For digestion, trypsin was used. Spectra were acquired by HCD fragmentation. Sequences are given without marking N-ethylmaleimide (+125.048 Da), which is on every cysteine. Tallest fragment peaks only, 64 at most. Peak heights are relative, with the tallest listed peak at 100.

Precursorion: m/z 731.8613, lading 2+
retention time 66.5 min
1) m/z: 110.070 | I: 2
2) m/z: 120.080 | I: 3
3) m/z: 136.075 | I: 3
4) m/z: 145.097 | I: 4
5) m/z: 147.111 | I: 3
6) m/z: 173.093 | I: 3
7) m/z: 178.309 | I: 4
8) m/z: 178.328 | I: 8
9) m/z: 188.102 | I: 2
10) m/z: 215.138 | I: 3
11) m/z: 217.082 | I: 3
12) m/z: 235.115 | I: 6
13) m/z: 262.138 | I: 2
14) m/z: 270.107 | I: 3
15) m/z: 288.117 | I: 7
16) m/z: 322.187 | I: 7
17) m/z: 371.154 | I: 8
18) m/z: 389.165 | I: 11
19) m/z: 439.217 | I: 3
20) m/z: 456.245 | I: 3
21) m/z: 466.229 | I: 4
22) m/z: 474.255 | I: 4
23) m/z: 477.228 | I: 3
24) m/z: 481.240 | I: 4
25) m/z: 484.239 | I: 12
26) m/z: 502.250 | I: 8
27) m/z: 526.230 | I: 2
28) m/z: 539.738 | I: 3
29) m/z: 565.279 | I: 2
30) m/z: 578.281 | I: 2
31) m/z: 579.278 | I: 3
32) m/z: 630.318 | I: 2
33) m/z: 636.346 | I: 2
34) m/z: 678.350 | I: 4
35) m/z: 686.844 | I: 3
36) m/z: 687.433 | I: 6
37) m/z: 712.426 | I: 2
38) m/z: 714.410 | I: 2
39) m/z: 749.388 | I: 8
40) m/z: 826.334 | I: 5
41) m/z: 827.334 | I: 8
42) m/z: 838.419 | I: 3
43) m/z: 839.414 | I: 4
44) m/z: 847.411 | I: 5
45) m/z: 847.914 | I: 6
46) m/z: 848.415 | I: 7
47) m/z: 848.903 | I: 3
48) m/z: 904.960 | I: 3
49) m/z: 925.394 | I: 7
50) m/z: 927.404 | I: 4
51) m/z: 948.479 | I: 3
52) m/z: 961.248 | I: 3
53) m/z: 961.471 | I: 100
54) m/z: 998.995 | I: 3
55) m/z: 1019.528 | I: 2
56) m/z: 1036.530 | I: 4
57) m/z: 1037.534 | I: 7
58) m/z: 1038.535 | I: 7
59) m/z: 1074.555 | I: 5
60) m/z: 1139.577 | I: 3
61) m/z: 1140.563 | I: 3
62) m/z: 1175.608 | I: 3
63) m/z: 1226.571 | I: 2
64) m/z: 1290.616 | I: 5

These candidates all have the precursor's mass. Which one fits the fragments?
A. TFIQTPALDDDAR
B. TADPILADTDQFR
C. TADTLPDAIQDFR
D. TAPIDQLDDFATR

TADTLPDAIQDFR, candidate C. Ion matches (b and y): 0 for A, 6 for B, 13 for C and 2 for D.

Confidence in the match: 99%
Marked peaks:
120.080 → imm. F
145.097 → a_2+
173.093 → b_2+
215.138 → TL internal
217.082 → DT internal
270.107 → b_3-H2O+
288.117 → b_3+
322.187 → y_2+
371.154 → b_4-H2O+
389.165 → b_4+
474.255 → a_5+
481.240 → y_8++
484.239 → b_5-H2O+
502.250 → b_5+
565.279 → y_4+
678.350 → y_5+
749.388 → y_6+
847.411 → y_7-NH3+
961.471 → y_8+
1074.555 → y_9+
1175.608 → y_10+
1290.616 → y_11+
Probable second peptide in the scan: NTGTHEDAVTSLSFSPHTPTFLTGSADK, charge 4, m/z 730.35; its peaks: y_1+ 147.111, y_2+ 262.138, y_5+ 477.228, y_6+ 578.281, b_8+ 826.334, b_9+ 925.394, y_10+ 1036.530